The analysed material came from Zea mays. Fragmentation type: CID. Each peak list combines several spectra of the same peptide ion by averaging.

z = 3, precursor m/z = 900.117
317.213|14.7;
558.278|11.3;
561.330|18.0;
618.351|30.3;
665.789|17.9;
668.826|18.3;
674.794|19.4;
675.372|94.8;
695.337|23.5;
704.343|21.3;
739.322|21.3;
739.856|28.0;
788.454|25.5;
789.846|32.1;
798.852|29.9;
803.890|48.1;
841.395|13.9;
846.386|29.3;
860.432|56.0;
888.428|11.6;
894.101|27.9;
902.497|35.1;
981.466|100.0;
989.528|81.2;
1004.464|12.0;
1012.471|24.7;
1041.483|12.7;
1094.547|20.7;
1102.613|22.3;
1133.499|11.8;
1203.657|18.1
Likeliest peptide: DNSLKPADYEGGTFTISNLGGPFGIK, probability 99%
Mods: none
Monoisotopic mass: 2697.3286 Da
Ion assignments: y3 = 317.213, b5 = 558.278, y5 = 561.330, y6 = 618.351, b13-H2O(2+) = 665.789, b13(2+) = 674.794, y7 = 675.372, b14-H2O(2+) = 739.322, y8 = 788.454, b15-H2O(2+) = 789.846, b15(2+) = 798.852, b8 = 841.395, b16-H2O(2+) = 846.386, parent-H2O(3+) = 894.101, y9 = 902.497, y10 = 989.528, b9 = 1004.464, b19(2+) = 1012.471, y11 = 1102.613, b10 = 1133.499, y12 = 1203.657